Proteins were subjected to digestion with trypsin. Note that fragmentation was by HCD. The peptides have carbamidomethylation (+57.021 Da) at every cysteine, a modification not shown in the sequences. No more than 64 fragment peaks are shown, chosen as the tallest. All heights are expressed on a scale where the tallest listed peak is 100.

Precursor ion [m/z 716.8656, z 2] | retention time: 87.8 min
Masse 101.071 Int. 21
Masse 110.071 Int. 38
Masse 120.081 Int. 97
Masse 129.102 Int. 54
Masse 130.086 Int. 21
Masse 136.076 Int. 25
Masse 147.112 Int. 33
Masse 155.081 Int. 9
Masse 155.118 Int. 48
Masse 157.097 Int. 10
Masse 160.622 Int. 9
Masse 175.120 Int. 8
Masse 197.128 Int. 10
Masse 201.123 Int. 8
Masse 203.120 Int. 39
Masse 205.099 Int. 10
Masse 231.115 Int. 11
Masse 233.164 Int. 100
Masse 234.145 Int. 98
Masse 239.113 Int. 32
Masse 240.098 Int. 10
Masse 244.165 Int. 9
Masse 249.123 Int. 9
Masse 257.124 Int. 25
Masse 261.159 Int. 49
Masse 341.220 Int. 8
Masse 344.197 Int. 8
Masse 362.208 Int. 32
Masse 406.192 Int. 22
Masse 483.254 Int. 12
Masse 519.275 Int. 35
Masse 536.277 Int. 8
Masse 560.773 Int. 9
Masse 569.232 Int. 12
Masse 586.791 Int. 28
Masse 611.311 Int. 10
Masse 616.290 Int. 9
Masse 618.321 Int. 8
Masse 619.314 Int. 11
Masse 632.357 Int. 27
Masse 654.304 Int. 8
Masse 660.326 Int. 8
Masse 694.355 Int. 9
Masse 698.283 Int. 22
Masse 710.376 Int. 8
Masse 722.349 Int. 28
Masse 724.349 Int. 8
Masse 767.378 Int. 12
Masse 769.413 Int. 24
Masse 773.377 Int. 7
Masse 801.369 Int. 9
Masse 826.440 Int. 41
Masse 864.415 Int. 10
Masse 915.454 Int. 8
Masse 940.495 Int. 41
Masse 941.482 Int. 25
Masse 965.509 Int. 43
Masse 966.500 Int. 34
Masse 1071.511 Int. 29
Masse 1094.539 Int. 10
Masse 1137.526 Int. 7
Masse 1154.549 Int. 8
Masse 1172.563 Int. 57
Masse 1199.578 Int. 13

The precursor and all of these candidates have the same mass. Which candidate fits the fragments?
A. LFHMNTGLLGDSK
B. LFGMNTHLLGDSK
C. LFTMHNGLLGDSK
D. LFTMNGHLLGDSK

Final answer: D, LFTMNGHLLGDSK. Matched b and y fragment ions: 11 for A, 12 for B, 15 for C and 17 for D.

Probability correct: 99%
Peak annotations: {"immonium H": 110.071, "immonium F": 120.081, "y1-H2O": 129.102, "y1-NH3": 130.086, "y1": 147.112, "a2": 233.164, "y2": 234.145, "internal FT": 249.123, "b2": 261.159, "b3-H2O": 344.197, "b3": 362.208, "y4": 406.192, "y5": 519.275, "y10²⁺": 536.277, "y11²⁺": 586.791, "y6": 632.357, "y12²⁺": 660.326, "y7": 769.413, "a7": 773.377, "b7": 801.369, "y8": 826.440, "y9": 940.495, "y10": 1071.511, "y11-H2O": 1154.549, "y11": 1172.563, "b11": 1199.578}